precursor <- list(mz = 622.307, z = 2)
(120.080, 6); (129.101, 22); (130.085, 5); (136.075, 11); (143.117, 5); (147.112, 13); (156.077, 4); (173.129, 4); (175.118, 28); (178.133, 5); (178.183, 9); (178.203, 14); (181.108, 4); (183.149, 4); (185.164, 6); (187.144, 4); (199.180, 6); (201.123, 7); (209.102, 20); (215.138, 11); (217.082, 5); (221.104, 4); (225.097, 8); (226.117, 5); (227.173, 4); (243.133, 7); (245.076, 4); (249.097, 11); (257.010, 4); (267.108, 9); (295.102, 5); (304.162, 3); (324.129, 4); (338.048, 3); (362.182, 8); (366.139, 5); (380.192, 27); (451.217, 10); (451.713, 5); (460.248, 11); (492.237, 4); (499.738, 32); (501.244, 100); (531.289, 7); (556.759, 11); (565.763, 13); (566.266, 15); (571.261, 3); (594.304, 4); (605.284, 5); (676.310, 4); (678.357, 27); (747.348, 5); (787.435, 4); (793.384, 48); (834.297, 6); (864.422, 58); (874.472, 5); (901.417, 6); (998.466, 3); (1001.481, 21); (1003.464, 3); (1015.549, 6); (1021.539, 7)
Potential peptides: {"IEHADFAGVER": "almost certain"}
Elemental formula: C54H82N16O18; Monoisotopic mass: 1242.5993 Da; Backbone bonds with an ion: 9 of 10; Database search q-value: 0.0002; Protein match: T-complex protein 1 subunit beta (CCT2, P78371); Protein's organism: Homo sapiens; Measured neutral mass: 1242.599 Da
Assignments: y1+ at 175.118 | y2+ at 304.162 | y4+ at 460.248 | y5+ at 531.289 | y6+ at 678.357 | y7+ at 793.384 | y8+ at 864.422 | y9+ at 1001.481 | y9++ at 501.244 | y10++ at 565.763 | b2+ at 243.133 | b3+ at 380.192 | y9-H2O++ at 492.237 | y10-H2O++ at 556.759 | b3-H2O+ at 362.182 | a2+ at 215.138 | HA-CO internal at 181.108 | HA internal at 209.102 | EH-H2O internal at 249.097 | EH internal at 267.108 | HAD internal at 324.129 | imm. F at 120.080 | y10++ M+1 at 566.266

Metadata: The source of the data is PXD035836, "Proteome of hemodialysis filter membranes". Sampled organism(s): Homo sapiens. Conditions of this sample: material: hemodialysis membrane eluate; clinical group: end stage renal disease; treatment: hemodialysis; extract: chaotropic buffer elution; method: Orbitrap Fusion Lumos. The digesting enzyme was trypsin. Fragmented by HCD.